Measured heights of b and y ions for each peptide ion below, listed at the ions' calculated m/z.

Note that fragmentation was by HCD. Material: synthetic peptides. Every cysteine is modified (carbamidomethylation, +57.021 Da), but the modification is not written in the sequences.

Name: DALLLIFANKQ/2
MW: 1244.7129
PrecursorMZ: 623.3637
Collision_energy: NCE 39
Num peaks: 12
147.076 100 y1
187.071 440 b2
275.171 230 y2
300.155 999 b3
389.214 150 y3
413.239 360 b4
460.251 130 y4
526.324 90 b5
607.320 160 y5
720.404 100 y6
833.488 60 y7
946.572 20 y8

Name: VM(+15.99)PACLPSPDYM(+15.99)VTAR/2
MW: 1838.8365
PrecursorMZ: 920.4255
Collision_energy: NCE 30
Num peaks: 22
175.119 20 y1
246.156 10 y2
247.111 180 b2
347.204 30 y3
415.201 70 b4
446.272 10 y4
484.729 30 y8^2+
575.232 50 b5
576.771 50 y10^2+
593.308 10 y5
633.313 10 y11^2+
688.316 60 b6
756.371 80 y6
797.374 180 y14^2+
871.398 10 y7
968.451 100 y8
1055.483 60 y9
1152.535 999 y10
1265.620 120 y11
1425.650 100 y12
1496.687 20 y13
1593.740 170 y14

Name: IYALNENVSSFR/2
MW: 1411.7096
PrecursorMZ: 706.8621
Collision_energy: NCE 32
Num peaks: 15
175.119 150 y1
277.155 659 b2
322.187 30 y2
348.192 529 b3
409.219 80 y3
496.251 290 y4
533.270 30 y9^2+
595.320 120 y5
704.361 40 b6
709.363 350 y6
838.405 300 y7
952.448 869 y8
1065.532 539 y9
1136.569 999 y10
1299.633 140 y11

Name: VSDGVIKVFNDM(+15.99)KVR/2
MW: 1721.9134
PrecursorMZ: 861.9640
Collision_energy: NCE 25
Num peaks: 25
175.119 219 y1
274.187 31 y2
359.156 281 b4
402.282 31 y3
458.225 468 b5
549.318 312 y4
571.309 343 b6
576.813 156 y9^2+
633.355 437 y10^2+
664.345 62 y5
682.890 94 y11^2+
699.404 156 b7
711.400 999 y12^2+
768.914 312 y13^2+
778.388 187 y6
798.472 468 b8
812.430 187 y14^2+
925.456 593 y7
945.540 94 b9
1024.524 624 y8
1059.583 31 b10
1152.619 500 y9
1174.610 250 b11
1265.703 250 y10
1548.809 31 b14

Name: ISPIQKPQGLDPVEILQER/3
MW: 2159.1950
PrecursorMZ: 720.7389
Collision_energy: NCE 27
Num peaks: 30
175.119 49 y1
201.123 344 b2
298.176 33 b3
304.162 49 y2
411.260 16 b4
432.220 131 y3
475.277 33 b9^2+
492.280 753 y8^2+
539.319 33 b5
545.304 262 y4
549.793 147 y9^2+
589.332 33 b11^2+
637.859 33 b12^2+
658.388 278 y5
747.402 115 y13^2+
751.914 33 b14^2+
787.431 524 y6
811.449 164 y14^2+
875.478 295 y15^2+
886.499 115 y7
932.020 164 y16^2+
949.547 33 b9
980.547 999 y17^2+
983.552 622 y8
1024.063 164 y18^2+
1062.631 16 b10
1098.579 164 y9
1177.658 82 b11
1268.684 33 y11
1493.796 115 y13

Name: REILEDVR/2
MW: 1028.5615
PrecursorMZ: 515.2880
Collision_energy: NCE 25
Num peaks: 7
175.119 30 y1
274.187 999 y2
389.214 10 y3
641.362 20 b5
756.389 919 b6
855.457 20 b7
873.468 10 y7

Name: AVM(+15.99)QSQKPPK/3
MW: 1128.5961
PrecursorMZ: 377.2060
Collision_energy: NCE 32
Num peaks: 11
147.113 120 y1
171.113 160 b2
244.166 380 y2
318.148 20 b3
341.218 999 y3
406.735 20 y7^2+
469.313 90 y4
480.253 210 y8^2+
597.372 20 y5
684.404 230 y6
812.462 60 y7